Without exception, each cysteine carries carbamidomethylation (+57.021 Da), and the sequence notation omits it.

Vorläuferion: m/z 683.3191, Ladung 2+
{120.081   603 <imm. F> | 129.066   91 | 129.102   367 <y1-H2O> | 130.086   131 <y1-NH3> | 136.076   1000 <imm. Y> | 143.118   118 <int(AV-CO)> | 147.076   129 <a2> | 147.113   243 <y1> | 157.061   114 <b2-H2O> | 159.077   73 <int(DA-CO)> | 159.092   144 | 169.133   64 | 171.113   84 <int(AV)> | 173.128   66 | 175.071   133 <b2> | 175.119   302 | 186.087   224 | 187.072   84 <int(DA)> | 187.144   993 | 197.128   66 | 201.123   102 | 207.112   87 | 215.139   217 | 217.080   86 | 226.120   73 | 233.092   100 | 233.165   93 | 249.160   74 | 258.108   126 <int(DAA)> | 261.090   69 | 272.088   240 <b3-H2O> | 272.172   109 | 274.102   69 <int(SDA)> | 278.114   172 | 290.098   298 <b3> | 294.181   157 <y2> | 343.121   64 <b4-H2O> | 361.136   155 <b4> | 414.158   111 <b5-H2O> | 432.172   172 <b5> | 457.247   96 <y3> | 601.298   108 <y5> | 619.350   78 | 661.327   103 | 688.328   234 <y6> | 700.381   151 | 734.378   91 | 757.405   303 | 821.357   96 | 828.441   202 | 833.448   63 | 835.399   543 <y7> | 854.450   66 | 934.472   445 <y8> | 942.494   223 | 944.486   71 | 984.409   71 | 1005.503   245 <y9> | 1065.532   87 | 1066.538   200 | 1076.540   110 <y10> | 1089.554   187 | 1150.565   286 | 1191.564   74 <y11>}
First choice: SSDAAVFSGSYFK
Confidence: almost certain
Intensity explained: 54%
Backbone bonds with an ion: 10 of 12
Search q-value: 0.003
Peptide ends: one end was not made by the enzyme

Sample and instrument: Enzymatic digestion was performed using trypsin. Fragmentation: HCD; instrument: Q Exactive HF.